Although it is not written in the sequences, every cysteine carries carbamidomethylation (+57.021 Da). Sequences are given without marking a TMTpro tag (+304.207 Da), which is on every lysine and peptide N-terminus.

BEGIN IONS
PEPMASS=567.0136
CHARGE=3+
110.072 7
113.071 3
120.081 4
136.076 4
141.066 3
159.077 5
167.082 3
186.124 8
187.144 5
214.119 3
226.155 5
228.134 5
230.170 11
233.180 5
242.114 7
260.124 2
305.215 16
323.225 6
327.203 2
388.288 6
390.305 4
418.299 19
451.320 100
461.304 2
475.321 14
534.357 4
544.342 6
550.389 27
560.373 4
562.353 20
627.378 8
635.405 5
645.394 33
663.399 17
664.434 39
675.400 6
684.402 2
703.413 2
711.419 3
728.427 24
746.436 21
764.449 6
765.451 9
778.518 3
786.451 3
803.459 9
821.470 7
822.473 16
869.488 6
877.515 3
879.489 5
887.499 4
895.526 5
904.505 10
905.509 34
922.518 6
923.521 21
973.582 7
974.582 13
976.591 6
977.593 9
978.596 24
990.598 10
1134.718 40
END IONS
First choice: LGSTTGTINVK
Confidence: firm, 99%
Mods: only the fixed ones; Chemical formula: C62[13C]14H133N15[15N]4O23; Calculated monoisotopic mass: 1698.0173 Da; Error: +1.0 ppm; Explained intensity: 55%; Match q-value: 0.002; Source protein: Titin (TTN, A0A9F5I8Y1); Species: Python bivittatus; Precursor neutral mass: 1698.019 Da; Order not shown by the fragments: none
Peak labels:
- y(1), 451.32
- y(2), 550.39
- y(3), 664.43
- b(1), 418.30
- b(2), 475.32
- b(3), 562.35
- b(4), 663.40
- b(5), 764.45
- b(6), 821.47
- b(7), 922.52
- b(3)-H2O, 544.34
- b(4)-H2O, 645.39
- b(5)-H2O, 746.44
- b(6)-H2O, 803.46
- b(7)-H2O, 904.51
- a(1), 390.31
- a(3), 534.36
- a(4), 635.41
- int. TG-H2O, 141.07
- int. TG, 159.08
- int. NV-CO, 186.12
- int. NV, 214.12
- int. IN, 228.13
- int. TTG-H2O, 242.11
- int. TTG, 260.12
- int. INV, 327.20
- cleaved tag, 305.22

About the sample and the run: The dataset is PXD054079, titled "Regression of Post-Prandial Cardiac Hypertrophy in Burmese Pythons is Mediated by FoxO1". The sample under study is from Python bivittatus. Recorded for this sample: material: heart ventricle tissue; mixed: pooled feeding timepoints (TMT multiplex). Cleavage enzyme: trypsin. Instrument used: Q Exactive HF-X. The peak lists were processed by MaxQuant, which moves fragments of known charge to their 1+ m/z.